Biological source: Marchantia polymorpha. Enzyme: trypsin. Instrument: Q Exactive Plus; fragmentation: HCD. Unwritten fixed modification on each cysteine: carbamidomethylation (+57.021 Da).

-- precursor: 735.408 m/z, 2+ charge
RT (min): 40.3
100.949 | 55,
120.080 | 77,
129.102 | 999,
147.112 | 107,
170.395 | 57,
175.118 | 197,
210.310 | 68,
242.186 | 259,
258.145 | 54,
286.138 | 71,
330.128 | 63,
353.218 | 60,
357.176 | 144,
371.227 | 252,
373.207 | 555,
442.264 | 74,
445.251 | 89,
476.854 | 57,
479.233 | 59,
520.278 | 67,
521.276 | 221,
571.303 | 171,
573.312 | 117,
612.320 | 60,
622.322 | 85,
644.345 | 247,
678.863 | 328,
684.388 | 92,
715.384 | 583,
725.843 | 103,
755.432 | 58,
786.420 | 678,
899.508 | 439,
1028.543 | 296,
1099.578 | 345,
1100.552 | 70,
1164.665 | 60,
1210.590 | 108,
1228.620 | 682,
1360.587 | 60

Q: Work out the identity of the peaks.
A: y1 +R at 175.12; y4 +AQA at 445.25; y5 +Q at 573.31; y6 +A at 644.35; y7 +A at 715.38; y8 +A at 786.42; y9 +L at 899.51; y10 +E at 1028.54; y11 +A at 1099.58; y12 +E at 1228.62; y13++ +K at 678.86; b2 +IK at 242.19; b3 +E at 371.23; b4 +A at 442.26; b5 +E at 571.30; b6 +L at 684.39; b7 +A at 755.43; b3-H2O at 353.22; int KE at 258.15; int EAE at 330.13

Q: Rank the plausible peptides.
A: IKEAELAAAQAQAR, almost certain, 99%

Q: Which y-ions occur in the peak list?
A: y1, y4, y5, y6, y7, y8, y9, y10, y11, y12 and y13.

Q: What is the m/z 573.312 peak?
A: m/z 573.312 corresponds to y5, i.e. the last 5 residues (QAQAR), charge 1+.

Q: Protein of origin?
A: Uncharacterized protein (AXG93_4242s1160, A0A176VVL7), residues 736 to 749 (not unique: other genes encoding it, 1).